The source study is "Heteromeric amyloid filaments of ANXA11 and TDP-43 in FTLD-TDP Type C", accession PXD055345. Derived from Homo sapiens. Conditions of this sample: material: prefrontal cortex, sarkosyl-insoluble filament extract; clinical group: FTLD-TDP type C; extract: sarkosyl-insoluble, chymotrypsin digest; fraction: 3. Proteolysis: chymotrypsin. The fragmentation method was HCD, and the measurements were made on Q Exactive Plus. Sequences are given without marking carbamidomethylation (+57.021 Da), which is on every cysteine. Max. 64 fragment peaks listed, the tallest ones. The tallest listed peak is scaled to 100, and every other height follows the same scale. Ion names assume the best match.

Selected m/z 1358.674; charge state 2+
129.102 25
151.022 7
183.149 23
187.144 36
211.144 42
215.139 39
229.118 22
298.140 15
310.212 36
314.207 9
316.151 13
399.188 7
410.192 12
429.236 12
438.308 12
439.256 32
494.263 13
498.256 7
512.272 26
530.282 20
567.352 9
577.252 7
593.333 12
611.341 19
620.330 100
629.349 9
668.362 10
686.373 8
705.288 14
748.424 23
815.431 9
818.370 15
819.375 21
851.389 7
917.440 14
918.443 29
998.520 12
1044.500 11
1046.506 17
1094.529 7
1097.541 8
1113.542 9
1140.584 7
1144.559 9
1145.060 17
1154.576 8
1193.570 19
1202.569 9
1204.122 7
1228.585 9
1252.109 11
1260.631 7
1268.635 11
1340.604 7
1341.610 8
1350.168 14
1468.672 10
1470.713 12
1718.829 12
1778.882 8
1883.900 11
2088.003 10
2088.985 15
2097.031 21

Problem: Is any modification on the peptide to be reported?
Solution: No, none to report.

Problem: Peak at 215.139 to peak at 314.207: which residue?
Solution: The interval measures 99.068 and matches valine (V), residue mass 99.068.

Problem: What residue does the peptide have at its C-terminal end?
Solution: Tyrosine, symbol Y.

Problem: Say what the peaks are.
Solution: 410.192 [y3 +VEY] | 620.330 [y5 +PI] | 748.424 [y6 +K] | 998.520 [y8 +SY] | 1113.542 [y9 +D] | 1228.585 [y10 +D] | 1470.713 [y12 +NK] | 1883.900 [y16] | 2088.003 [y18 +GF] | 1044.500 [y18++] | 1144.559 [y20++ +TV] | 215.139 [b2 +TI] | 314.207 [b3 +V] | 429.236 [b4 +D] | 530.282 [b5 +T] | 629.349 [b6 +V] | 686.373 [b7 +G] | 1718.829 [b16] | 2097.031 [b19 +SYK] | 1097.541 [b20++ +P] | 1193.570 [y21-NH3++] | 512.272 [b5-H2O] | 611.341 [b6-H2O] | 668.362 [b7-H2O] | 815.431 [b8-H2O] | 187.144 [a2] | 1350.168 [parent-NH3++] | 183.149 [PI-CO internal] | 211.144 [PI internal] | 229.118 [VE internal] | 298.140 [VDT-H2O internal] | 310.212 [PIV internal] | 316.151 [VDT internal] | 438.308 [KPIV internal] | 439.256 [PIVE internal] | 1145.060 [y20++ isotope]

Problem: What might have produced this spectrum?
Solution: TIVDTVGFGDQINKDDSYKPIVEY
Estimated confidence: 99%

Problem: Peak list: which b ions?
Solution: b2, b3, b4, b5, b6, b7, b16, b19 and b20.

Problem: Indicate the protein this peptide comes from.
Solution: Septin-11 (SEPTIN11, Q9NVA2), residues 97 to 120.

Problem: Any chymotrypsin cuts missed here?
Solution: 2 (after F8 and Y18).

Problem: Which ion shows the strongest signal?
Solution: At m/z 620.330: y5, corresponding to the last 5 residues (PIVEY), charge 1+.